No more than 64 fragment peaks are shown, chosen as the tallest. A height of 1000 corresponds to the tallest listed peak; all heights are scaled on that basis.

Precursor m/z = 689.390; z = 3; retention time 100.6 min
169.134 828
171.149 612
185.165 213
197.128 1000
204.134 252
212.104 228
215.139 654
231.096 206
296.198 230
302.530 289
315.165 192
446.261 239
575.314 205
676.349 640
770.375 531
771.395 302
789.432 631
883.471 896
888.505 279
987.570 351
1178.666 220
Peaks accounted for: 169.13 (PV-CO internal); 197.13 (PV internal); 204.13 (y2); 215.14 (IT internal); 231.10 (TE internal); 296.20 (PVV internal); 315.17 (y3-H2O); 446.26 (y4); 575.31 (y5); 676.35 (y6); 770.38 (b7); 789.43 (y7); 883.47 (b8); 888.51 (y8); 987.57 (y9); 1178.67 (b11)
Rank 1: FAEHSVVIPVVVITELEGK (50%); else FAEHSVVLPVVVITELEGK (50%)
I/L variants: identical fragment masses.
Measured neutral mass: 2065.148 Da

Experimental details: Organism: Microbacterium sp. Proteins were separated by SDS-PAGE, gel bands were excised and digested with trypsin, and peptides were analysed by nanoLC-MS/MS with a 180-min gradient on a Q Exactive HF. Digestion was done with trypsin. Run on Q Exactive HF.